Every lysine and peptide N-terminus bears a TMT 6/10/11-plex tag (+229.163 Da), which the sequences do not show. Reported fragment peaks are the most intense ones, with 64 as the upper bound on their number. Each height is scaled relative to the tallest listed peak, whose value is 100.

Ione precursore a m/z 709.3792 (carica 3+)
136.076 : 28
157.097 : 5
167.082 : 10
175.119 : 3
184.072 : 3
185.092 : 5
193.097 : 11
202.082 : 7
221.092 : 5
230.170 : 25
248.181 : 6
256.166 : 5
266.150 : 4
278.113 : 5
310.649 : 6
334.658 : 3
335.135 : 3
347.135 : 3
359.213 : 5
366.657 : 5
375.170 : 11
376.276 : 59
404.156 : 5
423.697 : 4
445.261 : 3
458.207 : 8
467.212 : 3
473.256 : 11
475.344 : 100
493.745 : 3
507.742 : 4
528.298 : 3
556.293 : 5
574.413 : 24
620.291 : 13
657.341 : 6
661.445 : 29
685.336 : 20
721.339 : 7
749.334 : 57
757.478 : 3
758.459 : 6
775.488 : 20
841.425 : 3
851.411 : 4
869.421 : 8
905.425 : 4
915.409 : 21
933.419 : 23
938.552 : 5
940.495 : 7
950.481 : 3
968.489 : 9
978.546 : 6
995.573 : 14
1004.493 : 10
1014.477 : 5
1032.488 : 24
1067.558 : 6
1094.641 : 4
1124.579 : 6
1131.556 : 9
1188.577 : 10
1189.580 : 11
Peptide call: ENM(+15.99)EPSVVGYNSVVK
Est. probability: 99%
Formula: C87[13C]8H154N20[15N]2O30S | Monoisotopic mass: 2125.1131 Da | Error: +1.3 ppm | Intensity explained: 88% | Cleavages seen: 13 of 14 | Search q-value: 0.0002 | From protein: Tiggrin (Tig, Q9VMD9) | Residues: 238-252 | Precursor neutral mass: 2125.116 Da
Fragment ions:
136.076 imm. Y
157.097 int VG
167.082 int PS-H2O
184.072 int NS-H2O
185.092 int PS
193.097 int GY-CO
202.082 int NS
221.092 int GY
230.170 whole tag
256.166 int VVG
278.113 int YN
335.135 int GYN
359.213 b1
376.276 y1
445.261 a2
473.256 b2
475.344 y2
556.293 b3-CH4SO
574.413 y3
620.291 b3
661.445 y4
685.336 b4-CH4SO
721.339 a4
749.334 b4
757.478 y5-H2O
758.459 y5-NH3
775.488 y5
869.421 b6-CH4SO
905.425 a6
915.409 b6-H2O
933.419 b6
938.552 y6
968.489 b7-CH4SO
978.546 y7-NH3
995.573 y7
1004.493 a7
1014.477 b7-H2O
1032.488 b7
1067.558 b8-CH4SO
1094.641 y8
1124.579 b9-CH4SO
1131.556 b8
1188.577 b9
1189.580 b9 M+1

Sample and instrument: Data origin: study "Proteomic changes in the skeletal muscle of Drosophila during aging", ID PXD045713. Organism(s): Drosophila melanogaster. The sample: run type: fraction series; strain: w1118; material: thorax (skeletal muscle), male; mixed conditions: age 1 week and 8 weeks; fraction: 13. Protease: trypsin. MS/MS on Orbitrap Fusion, fragmentation by HCD.